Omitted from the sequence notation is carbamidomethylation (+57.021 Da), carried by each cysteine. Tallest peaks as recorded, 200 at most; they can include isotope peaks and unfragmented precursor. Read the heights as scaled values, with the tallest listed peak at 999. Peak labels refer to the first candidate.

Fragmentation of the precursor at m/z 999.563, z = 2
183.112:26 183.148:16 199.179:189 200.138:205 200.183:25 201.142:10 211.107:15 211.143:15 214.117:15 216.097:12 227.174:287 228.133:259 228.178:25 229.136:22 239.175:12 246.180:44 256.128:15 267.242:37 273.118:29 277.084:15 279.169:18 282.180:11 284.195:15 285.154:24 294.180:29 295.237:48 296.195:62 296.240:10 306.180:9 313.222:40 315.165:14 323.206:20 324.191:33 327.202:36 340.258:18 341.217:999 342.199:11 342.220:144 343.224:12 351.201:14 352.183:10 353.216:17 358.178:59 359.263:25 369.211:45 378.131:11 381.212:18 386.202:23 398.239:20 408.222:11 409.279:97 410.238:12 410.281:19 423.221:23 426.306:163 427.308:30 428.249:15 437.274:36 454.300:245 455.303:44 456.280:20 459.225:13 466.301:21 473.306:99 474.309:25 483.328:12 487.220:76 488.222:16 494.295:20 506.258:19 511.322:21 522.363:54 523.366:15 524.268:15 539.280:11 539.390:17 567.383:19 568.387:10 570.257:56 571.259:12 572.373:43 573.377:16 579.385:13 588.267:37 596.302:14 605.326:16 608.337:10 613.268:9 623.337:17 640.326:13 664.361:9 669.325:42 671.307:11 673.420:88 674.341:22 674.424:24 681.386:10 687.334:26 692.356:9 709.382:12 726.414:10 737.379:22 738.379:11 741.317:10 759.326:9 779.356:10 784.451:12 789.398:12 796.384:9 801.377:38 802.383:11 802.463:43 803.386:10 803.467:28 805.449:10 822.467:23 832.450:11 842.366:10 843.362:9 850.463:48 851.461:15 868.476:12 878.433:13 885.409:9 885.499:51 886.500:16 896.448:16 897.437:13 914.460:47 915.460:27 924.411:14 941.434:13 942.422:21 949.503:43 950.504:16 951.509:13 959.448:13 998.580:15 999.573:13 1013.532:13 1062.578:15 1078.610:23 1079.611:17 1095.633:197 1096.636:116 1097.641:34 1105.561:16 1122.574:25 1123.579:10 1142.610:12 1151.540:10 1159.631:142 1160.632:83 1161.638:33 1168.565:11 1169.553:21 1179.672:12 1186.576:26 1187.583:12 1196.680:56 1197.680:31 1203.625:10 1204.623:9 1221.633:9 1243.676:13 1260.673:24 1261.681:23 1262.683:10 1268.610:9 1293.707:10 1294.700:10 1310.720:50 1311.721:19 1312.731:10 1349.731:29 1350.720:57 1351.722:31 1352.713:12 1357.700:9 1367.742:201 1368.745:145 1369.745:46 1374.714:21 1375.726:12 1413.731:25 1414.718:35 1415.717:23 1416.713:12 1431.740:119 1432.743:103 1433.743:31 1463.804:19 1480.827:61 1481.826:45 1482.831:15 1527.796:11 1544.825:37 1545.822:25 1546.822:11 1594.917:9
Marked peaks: {"246.180": "y2+", "359.263": "y3+", "473.306": "y4+", "572.373": "y5+", "673.420": "y6+", "802.463": "y7+", "949.503": "y8+", "1062.578": "y9+", "1159.631": "y10+", "1260.673": "y11+", "1374.714": "y12+", "1431.740": "y13+", "1544.825": "y14+", "227.174": "b2+", "341.217": "b3+", "454.300": "b4+", "567.383": "b5+", "456.280": "y4-NH3+", "784.451": "y7-H2O+", "885.499": "y8-CH4SO+", "998.580": "y9-CH4SO+", "1095.633": "y10-CH4SO+", "1142.610": "y10-NH3+", "1196.680": "y11-CH4SO+", "1310.720": "y12-CH4SO+", "1357.700": "y12-NH3+", "1367.742": "y13-CH4SO+", "1413.731": "y13-H2O+", "1414.718": "y13-NH3+", "1480.827": "y14-CH4SO+", "1527.796": "y14-NH3+", "323.206": "b3-H2O+", "324.191": "b3-NH3+", "437.274": "b4-NH3+", "822.467": "b8-NH3+", "199.179": "a2+", "313.222": "a3+", "426.306": "a4+", "539.390": "a5+", "183.148": "internal PL-CO", "200.138": "internal LN-CO", "211.143": "internal PL", "214.117": "internal VN", "216.097": "internal NT", "228.133": "internal LN", "273.118": "internal GNT", "277.084": "internal M[Oxidation]E", "284.195": "internal LIG", "285.154": "internal IGN", "315.165": "internal TVN", "327.202": "internal VNL", "358.178": "internal PLM[Oxidation]", "378.131": "internal M[Oxidation]ET", "386.202": "internal IGNT", "398.239": "internal NLIG", "428.249": "internal TVNL", "459.225": "internal TPLM[Oxidation]", "487.220": "internal PLM[Oxidation]E", "588.267": "internal PLM[Oxidation]ET", "687.334": "internal PLM[Oxidation]ETV", "200.183": "a2+ 13C", "201.142": "internal LN-CO 13C", "228.178": "b2+ 13C", "229.136": "internal LN 13C", "342.220": "b3+ 13C", "343.224": "b3+ 13C2", "427.308": "a4+ 13C", "455.303": "b4+ 13C", "474.309": "y4+ 13C", "488.222": "internal PLM[Oxidation]E 13C", "568.387": "b5+ 13C", "573.377": "y5+ 13C", "674.424": "y6+ 13C", "803.467": "y7+ 13C", "886.500": "y8-CH4SO+ 13C", "950.504": "y8+ 13C", "951.509": "y8+ 13C2", "1096.636": "y10-CH4SO+ 13C", "1097.641": "y10-CH4SO+ 13C2", "1160.632": "y10+ 13C", "1161.638": "y10+ 13C2", "1197.680": "y11-CH4SO+ 13C", "1261.681": "y11+ 13C", "1262.683": "y11+ 13C2", "1311.721": "y12-CH4SO+ 13C", "1312.731": "y12-CH4SO+ 13C2", "1368.745": "y13-CH4SO+ 13C", "1369.745": "y13-CH4SO+ 13C2", "1375.726": "y12+ 13C", "1415.717": "y13-NH3+ 13C", "1416.713": "y13-NH3+ 13C2", "1432.743": "y13+ 13C", "1433.743": "y13+ 13C2", "1481.826": "y14-CH4SO+ 13C", "1482.831": "y14-CH4SO+ 13C2", "1545.822": "y14+ 13C", "1546.822": "y14+ 13C2"}
Proposed peptide: LLNLIGNTPLM[Oxidation]ETVNLVK
Posterior probability: 0.99
Modifications: oxidation on M11 | Elemental formula: C89H156N22O27S | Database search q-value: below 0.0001 | Source protein: Cysteine synthase (cysM, A5FGY3) | Location: 6-23

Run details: The analysed material came from Flavobacterium johnsoniae UW101. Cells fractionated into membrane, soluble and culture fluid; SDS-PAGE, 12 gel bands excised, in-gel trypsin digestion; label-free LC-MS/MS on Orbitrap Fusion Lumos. Conditions of this sample: strain: UW101; material: soluble fraction; extract: SDS-PAGE gel bands, trypsin digest. Protein cleavage by trypsin. The peptides were measured on Orbitrap Fusion Lumos.